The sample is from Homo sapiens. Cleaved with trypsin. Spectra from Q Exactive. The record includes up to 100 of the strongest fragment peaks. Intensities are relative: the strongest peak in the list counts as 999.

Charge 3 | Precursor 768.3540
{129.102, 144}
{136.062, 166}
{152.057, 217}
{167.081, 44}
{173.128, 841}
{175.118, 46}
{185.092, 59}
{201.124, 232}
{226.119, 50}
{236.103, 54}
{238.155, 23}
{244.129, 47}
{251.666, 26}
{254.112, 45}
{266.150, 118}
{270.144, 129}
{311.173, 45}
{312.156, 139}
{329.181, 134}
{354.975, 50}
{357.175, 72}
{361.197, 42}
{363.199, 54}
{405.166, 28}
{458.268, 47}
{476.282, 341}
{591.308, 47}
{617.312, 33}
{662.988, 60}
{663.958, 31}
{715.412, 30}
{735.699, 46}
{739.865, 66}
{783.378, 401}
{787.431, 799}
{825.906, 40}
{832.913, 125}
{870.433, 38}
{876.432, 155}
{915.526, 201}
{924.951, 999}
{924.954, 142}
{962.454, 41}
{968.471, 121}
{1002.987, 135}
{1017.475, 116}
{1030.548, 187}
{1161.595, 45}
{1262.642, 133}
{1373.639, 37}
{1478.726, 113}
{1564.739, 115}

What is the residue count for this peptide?
Residue count: 21.

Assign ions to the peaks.
y1 +R	175.118
y3 +ST	363.199
y4 +L	476.282
y5 +D	591.308
y7 +PV	787.431
y8 +K	915.526
y8(2+)	458.268
y9 +D	1030.548
y10 +M	1161.595
y11 +T	1262.642
y13 +SE	1478.726
y13(2+)	739.865
y14(2+) +S	783.378
y15(2+) +V	832.913
y16(2+) +S	876.432
y17(2+) +P	924.954
y18(2+) +S	968.471
b2 +SI	201.124
y19-H3PO4(2+)	1002.987
b3-H3PO4	270.144
b4-H3PO4	357.175
a2	173.128
precursor-H3PO4(3+)	735.699
int(SP-H2O)	167.081
int(SP)	185.092
int(DK)	244.129
int(PVD)	312.156

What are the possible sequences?
SIS[+79.9663]SPSVSSETMDKPVDLSTR
Confidence: 90%
Runners-up: SISS[+79.9663]PSVSSETMDKPVDLSTR, 10%